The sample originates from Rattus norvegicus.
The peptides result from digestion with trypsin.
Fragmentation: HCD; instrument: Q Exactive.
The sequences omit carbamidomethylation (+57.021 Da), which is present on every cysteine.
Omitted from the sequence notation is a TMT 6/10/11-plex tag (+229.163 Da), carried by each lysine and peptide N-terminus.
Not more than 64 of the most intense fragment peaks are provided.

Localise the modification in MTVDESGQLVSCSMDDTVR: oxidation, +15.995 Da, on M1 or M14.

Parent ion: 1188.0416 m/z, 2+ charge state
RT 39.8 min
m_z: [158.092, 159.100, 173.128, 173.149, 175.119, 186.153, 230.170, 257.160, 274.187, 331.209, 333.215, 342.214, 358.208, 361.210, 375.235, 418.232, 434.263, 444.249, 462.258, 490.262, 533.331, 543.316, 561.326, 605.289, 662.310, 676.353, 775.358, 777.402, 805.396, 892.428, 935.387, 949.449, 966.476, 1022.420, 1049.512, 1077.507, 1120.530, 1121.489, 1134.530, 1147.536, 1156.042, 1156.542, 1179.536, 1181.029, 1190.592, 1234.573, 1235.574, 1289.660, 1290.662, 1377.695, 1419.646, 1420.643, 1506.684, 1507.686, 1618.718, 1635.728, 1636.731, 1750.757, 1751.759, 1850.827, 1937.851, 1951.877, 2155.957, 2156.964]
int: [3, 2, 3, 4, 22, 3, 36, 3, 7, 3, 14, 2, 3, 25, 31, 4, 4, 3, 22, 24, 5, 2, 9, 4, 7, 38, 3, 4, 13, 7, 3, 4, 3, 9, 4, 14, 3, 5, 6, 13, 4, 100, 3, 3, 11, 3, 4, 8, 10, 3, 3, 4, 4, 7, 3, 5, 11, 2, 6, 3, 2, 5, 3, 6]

Answer: M14 (MTVDESGQLVSCSM(+15.99)DDTVR). Take b1+ at 361.210, b2+ at 462.258 and b4+ at 676.353: this evidence fits M14 and not M1.

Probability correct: 0.99
Fragment assignments: {"676.353": "b4+", "230.170": "intact tag", "375.235": "y3+", "361.210": "b1+", "490.262": "y4+", "175.119": "y1+", "462.258": "b2+", "1077.507": "b8+", "333.215": "a1+", "805.396": "b5+", "1190.592": "b9+", "1290.662": "b10+ isotope", "561.326": "b3+", "1022.420": "y9-CH4SO+", "1289.660": "b10+", "892.428": "b6+", "274.187": "y2+", "1121.489": "y10-CH4SO+", "1635.728": "y15-CH4SO+", "533.331": "a3+", "1420.643": "y13-CH4SO+ isotope", "434.263": "a2+", "949.449": "b7+", "1235.574": "y11-CH4SO+ isotope", "1156.042": "precursor-CH4SO++", "605.289": "y5+", "777.402": "a5+", "1506.684": "y14-CH4SO+", "1049.512": "a8+", "158.092": "y1-NH3+", "1234.573": "y11-CH4SO+", "1419.646": "y13-CH4SO+", "444.249": "b2-H2O+", "358.208": "y3-NH3+", "775.358": "y7-CH4SO+", "257.160": "y2-NH3+", "1179.536": "precursor-NH3++", "935.387": "y8-CH4SO+", "543.316": "b3-H2O+", "1750.757": "y16-CH4SO+"}